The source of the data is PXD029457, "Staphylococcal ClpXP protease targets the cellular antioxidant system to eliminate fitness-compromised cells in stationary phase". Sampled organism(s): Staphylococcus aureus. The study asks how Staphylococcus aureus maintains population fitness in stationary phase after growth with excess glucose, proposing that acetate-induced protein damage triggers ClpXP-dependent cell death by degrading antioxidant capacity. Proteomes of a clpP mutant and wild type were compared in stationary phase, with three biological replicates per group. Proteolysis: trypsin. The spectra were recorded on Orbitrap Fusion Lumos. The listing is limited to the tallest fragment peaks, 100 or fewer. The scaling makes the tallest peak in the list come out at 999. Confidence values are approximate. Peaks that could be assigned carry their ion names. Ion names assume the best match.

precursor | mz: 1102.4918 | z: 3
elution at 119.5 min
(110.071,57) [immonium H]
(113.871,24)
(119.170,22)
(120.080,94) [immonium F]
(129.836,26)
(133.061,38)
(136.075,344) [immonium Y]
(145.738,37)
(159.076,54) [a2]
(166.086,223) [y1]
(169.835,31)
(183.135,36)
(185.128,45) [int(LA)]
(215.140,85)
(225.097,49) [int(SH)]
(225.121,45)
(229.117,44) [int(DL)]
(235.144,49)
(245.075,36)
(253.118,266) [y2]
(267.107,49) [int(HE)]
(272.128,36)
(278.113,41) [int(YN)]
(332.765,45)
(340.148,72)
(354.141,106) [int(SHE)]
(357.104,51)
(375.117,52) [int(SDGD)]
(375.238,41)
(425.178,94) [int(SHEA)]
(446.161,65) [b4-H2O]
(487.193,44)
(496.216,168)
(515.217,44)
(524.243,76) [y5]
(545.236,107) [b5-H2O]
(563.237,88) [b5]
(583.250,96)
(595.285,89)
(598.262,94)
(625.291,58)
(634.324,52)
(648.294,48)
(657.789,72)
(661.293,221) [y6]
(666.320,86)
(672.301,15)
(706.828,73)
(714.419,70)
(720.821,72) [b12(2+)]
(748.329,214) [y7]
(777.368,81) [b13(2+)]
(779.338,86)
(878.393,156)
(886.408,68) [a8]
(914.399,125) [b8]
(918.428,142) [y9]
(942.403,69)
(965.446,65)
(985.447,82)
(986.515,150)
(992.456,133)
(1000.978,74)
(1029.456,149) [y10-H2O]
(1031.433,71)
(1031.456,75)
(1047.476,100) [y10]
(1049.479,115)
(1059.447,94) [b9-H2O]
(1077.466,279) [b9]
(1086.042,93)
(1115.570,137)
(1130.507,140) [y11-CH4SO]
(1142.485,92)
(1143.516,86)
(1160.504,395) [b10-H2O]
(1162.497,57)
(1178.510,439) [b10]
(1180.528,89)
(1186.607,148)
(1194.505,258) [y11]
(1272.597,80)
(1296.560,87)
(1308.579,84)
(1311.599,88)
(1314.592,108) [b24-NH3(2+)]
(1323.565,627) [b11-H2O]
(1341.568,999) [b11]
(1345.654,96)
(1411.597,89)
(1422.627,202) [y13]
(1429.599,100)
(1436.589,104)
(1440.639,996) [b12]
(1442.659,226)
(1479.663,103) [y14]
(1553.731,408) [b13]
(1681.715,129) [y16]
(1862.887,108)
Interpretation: EGYNVVDHYTYVLASDGDLM(+15.99)EGISHEAASF
Conf.: 99%
Next best: none
Modified residues: oxidation on M20
Share of listed intensity explained: 64%
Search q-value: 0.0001
Precursor neutral mass: 3304.454 Da
Stretches of unproven order: E1-V5, V6-H8, S15-D16, D18-L19, G22-I23, E26-A28